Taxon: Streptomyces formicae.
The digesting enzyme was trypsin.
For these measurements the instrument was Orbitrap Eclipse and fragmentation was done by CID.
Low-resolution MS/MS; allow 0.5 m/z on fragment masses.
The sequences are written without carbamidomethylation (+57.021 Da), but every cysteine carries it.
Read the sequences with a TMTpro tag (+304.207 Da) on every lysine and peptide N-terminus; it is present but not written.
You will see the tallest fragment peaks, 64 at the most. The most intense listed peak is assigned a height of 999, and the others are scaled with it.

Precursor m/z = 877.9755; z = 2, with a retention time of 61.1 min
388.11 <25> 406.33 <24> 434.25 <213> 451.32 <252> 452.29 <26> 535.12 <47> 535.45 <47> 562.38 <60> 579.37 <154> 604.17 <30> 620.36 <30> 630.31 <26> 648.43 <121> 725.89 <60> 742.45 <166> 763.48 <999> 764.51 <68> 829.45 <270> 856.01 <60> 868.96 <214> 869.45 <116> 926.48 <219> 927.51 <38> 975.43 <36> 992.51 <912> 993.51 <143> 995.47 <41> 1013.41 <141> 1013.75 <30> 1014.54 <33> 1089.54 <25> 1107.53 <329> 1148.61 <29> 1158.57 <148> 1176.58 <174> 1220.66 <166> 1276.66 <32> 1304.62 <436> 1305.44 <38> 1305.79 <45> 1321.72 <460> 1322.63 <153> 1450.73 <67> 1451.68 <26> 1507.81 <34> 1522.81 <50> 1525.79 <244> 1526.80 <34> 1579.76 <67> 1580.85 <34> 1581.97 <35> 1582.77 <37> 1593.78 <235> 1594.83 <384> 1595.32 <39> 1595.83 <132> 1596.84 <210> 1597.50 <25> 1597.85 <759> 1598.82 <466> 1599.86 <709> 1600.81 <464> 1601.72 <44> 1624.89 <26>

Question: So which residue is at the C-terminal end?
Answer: Lysine (K).

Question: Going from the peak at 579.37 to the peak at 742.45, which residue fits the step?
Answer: Delta = 163.08; match: tyrosine (Y) (residue mass 163.06).

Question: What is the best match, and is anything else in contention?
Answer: {"ETLDYSYQK": "99%"}

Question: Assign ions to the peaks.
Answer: 434.25 is b1; 451.32 is y1; 452.29 is y1+i; 535.45 is b2; 562.38 is y2-NH3; 579.37 is y2; 620.36 is a3; 630.31 is b3-H2O; 648.43 is b3; 742.45 is y3; 763.48 is b4; 764.51 is b4+i; 829.45 is y4; 868.96 is parent-H2O²⁺; 926.48 is b5; 927.51 is b5+i; 975.43 is y5-NH3; 992.51 is y5; 993.51 is y5+i; 995.47 is b6-H2O; 1013.41 is b6; 1089.54 is y6-H2O; 1107.53 is y6; 1148.61 is a7; 1158.57 is b7-H2O; 1176.58 is b7; 1220.66 is y7; 1276.66 is a8; 1304.62 is b8; 1305.44 is b8+i; 1321.72 is y8; 1322.63 is y8+i

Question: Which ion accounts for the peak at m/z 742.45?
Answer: For m/z 742.45, the assignment is y3: the last 3 residues (YQK), charge 1+.

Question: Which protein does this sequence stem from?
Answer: PspA/IM30 family protein (J4032_27125, A0ABY3WVT5), residues 24 to 32; it is shared, with other genes numbering 1.

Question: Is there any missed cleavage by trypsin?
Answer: No missed cleavages.